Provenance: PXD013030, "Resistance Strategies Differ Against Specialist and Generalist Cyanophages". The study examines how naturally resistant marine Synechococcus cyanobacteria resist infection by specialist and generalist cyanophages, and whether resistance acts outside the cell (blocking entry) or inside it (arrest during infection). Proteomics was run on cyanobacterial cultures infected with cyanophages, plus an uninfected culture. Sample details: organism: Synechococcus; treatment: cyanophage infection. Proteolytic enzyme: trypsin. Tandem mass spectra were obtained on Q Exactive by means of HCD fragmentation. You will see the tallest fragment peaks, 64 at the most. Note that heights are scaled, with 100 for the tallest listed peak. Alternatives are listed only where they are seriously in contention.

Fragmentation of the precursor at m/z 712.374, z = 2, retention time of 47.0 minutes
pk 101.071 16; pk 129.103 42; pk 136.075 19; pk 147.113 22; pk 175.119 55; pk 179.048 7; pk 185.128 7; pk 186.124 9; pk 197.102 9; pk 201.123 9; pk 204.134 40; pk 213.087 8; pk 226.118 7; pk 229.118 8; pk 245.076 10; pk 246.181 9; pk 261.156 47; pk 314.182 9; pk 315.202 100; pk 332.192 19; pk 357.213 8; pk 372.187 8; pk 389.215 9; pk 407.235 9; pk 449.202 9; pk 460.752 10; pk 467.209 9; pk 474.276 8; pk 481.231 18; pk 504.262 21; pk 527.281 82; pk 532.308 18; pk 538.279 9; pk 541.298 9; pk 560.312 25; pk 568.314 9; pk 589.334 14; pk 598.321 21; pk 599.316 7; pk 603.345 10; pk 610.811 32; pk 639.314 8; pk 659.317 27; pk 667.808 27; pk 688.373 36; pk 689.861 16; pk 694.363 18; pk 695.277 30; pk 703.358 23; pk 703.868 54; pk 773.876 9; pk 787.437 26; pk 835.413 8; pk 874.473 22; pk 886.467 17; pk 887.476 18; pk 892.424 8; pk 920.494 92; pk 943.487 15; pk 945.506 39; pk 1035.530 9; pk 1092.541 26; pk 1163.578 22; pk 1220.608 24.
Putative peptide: GRH(+57.02)EGQVASLQGK (very weak, 20%); GRHE(+57.02)GQVASLQGK (very weak, 10%); other (moderate, 70%)
Too few site-determining ions to place the modification firmly.
Measured neutral mass: 1422.733 Da
Peaks accounted for under the best match: 101.071 immonium Q, 129.103 y1-H2O, 147.113 y1, 186.124 y2-H2O, 197.102 b2-NH3, 204.134 y2, 314.182 y3-H2O, 332.192 y3, 481.231 b9-H2O^2, 532.308 y5, 603.345 y6, 610.811 b11^2, 639.314 b12^2, 703.358 p-H2O^2, 1092.541 b10, 1220.608 b11